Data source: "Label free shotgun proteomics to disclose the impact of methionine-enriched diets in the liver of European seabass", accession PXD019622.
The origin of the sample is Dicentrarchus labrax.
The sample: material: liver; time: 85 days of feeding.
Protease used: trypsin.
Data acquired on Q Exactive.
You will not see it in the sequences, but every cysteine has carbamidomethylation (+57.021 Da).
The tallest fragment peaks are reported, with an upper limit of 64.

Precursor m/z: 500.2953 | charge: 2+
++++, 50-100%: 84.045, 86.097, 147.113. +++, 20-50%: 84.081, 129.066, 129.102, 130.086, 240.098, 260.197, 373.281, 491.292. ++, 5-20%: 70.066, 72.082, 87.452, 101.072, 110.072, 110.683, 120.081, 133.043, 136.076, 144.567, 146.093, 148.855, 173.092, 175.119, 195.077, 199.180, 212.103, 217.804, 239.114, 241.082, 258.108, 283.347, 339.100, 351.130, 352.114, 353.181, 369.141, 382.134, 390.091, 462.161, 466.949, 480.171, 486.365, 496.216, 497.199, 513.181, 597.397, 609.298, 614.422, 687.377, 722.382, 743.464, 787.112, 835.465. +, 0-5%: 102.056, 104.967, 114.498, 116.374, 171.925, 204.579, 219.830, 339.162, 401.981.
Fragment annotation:
* 147.113 = y(1) +K
* 260.197 = y(2) +L
* 373.281 = y(3) +L
* 486.365 = y(4) +L
* 614.422 = y(5) +Q
* 743.464 = y(6) +E
* 129.102 = y(1)-H2O
* 130.086 = y(1)-NH3
* 597.397 = y(5)-NH3
* 239.114 = b(2)-H2O
* 240.098 = b(2)-NH3
* 369.141 = b(3)-NH3
* 496.216 = b(4)-H2O
* 497.199 = b(4)-NH3
* 609.298 = b(5)-H2O
* 722.382 = b(6)-H2O
* 835.465 = b(7)-H2O
* 101.072 = a(1)
* 491.292 = parent-H2O++
* 258.108 = internal-QE
* 84.045 = Imm-E-H2O
* 84.081 = Imm-K-NH3
* 86.097 = Imm-L/I
* 102.056 = Imm-E
Proposed sequence: QQEQLLLK
Confidence in the match: very strong, 99%
Modifications: none | Formula: C44H78N12O14 | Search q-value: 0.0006 | Observed mass: 998.576 Da